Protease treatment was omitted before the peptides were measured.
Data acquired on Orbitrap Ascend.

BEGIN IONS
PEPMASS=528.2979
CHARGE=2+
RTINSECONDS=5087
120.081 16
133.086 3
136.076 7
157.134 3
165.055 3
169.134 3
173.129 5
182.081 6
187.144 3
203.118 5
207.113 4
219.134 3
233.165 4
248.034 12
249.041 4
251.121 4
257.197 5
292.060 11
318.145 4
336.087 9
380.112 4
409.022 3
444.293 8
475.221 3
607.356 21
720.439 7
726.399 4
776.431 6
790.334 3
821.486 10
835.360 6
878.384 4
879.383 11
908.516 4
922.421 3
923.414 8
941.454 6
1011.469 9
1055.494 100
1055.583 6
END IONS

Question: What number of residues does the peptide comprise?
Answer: Its length is 9 residues.

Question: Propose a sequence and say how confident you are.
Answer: FSTLYGRVL
Estimated confidence: 0.99

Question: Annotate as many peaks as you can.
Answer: 444.293: y4; 607.356: y5; 720.439: y6; 821.486: y7; 908.516: y8; 318.145: b3-18; 207.113: a2; 1055.583: prec; 120.081: imm F; 136.076: imm Y

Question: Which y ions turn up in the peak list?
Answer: y4, y5, y6, y7 and y8.

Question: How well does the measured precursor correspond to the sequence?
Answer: +0.1 ppm, based on a calculated m/z of 528.2978.

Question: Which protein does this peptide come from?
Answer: Ribose-5-phosphate isomerase (RPIA, P49247), residues 7 to 15.